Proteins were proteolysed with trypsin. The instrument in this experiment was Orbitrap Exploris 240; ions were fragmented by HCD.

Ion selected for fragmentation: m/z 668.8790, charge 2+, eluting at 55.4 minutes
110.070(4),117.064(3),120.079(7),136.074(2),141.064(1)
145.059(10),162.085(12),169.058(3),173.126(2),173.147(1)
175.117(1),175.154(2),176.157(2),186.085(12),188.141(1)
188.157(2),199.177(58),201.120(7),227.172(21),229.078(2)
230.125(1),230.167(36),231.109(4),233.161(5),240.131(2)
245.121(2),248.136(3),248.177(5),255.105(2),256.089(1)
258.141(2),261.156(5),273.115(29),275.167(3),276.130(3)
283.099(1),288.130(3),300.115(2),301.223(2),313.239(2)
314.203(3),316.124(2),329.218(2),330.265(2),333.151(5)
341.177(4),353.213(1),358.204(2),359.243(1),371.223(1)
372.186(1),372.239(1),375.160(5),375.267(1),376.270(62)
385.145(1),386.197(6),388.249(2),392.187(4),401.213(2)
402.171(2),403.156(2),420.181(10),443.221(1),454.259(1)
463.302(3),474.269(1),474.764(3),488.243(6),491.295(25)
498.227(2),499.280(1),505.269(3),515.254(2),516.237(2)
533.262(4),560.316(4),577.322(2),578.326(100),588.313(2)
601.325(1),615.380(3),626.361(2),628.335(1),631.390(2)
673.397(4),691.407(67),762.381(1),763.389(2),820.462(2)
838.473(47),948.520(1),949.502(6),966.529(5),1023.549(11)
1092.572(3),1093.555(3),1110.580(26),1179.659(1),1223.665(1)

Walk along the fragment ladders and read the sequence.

The uncharged mass of the precursor at m/z 668.8790 (2+) is 1335.743 Da.

y series, C-terminal end first, starting from the mass of water plus a proton (19.018):
y1 376.270: +357.252 = K(+229.16)
y2 491.295: +115.025 = D
y3 578.326: +87.031 = S
y4 691.407: +113.081 = L/I
y5 838.473: +147.066 = F
y6 966.529: +128.056 = Q
y7 1023.549: +57.020 = G
y8 1110.580: +87.031 = S
y9 1223.665: +113.085 = L/I
MH+ minus the last y ion: 113.09 = L/I

Starting from a proton (1.007), the b series reads from the N-terminus:
b2 227.172: +226.165 = a gap consistent with L/I + L/I
b3 314.203: +87.031 = S
b4 371.223: +57.020 = G
b5 499.280: +128.057 = Q

So the match is IISGQFLSDK(tmt), and its mass works out to 1335.760 Da. The steps do not tell L from I, so the letters chosen there are not shown by the ladders.

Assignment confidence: very strong
Interpreted peaks: y1 (376.270), y2 (491.295), y3 (578.326), y4 (691.407), y5 (838.473), y6 (966.529), y7 (1023.549), y8 (1110.580), y9 (1223.665), b2 (227.172), b3 (314.203), b4 (371.223), b5 (499.280), y1-NH3 (359.243), y2-NH3 (474.269), y3-H2O (560.316), y4-H2O (673.397), y5-H2O (820.462), y6-H2O (948.520), y6-NH3 (949.502), y6-H2O++ (474.764), y8-H2O (1092.572), y8-NH3 (1093.555), b4-H2O (353.213), b6-H2O (628.335), a2 (199.177), int SG-CO (117.064), int SG (145.059), int IS-CO (173.126), int GQ (186.085), int IS (201.120), int FL-CO (233.161), int ISG-H2O (240.131), int QF-CO (248.136), int SGQ-H2O (255.105), int ISG (258.141), int FL (261.156), int SGQ (273.115), int QF (276.130), int GQF (333.151), int ISGQ (386.197), int SGQF (420.181), F immonium (120.079), cleaved tag (230.167)